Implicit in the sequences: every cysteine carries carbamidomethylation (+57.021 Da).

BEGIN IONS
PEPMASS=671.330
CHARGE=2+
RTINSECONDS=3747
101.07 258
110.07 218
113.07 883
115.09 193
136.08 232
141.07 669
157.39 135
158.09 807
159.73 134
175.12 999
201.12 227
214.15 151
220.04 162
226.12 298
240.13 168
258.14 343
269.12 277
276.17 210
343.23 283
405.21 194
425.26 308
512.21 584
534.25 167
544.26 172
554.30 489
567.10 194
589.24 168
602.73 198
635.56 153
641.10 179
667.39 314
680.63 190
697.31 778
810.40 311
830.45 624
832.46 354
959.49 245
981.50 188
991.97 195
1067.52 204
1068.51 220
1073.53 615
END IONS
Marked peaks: 175.12 = y1 +R; 425.26 = y3 +LH; 554.30 = y4 +E; 667.39 = y5 +I; 830.45 = y6 +Y; 959.49 = y7 +E; 1073.53 = y8 +N; 141.07 = b1 +[Carbamyl]-P; 269.12 = b2 +Q; 512.21 = b4 +NE; 158.09 = y1-NH3; 113.07 = a1; 101.07 = immonium Q; 110.07 = immonium H; 136.08 = immonium Y
Best hit: [Carbamyl]-PQNEYIELHR
Estimated probability: 99%
Other possibilities: none close
PTMs: carbamylation on the N-terminus; Formula: C58H88N18O19; Calculated mass: 1340.6473 Da; Intensity explained: 55%; Bond coverage: 8 of 9; From protein: Ribosome biogenesis protein NSA2 homolog (NSA2, O95478); Neutral mass: 1340.645 Da

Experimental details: Species of origin: Homo sapiens. Sample conditions: material: cultured cells; fraction: HILIC fraction 11. Enzyme used for proteolysis: trypsin. The fragmentation method was HCD.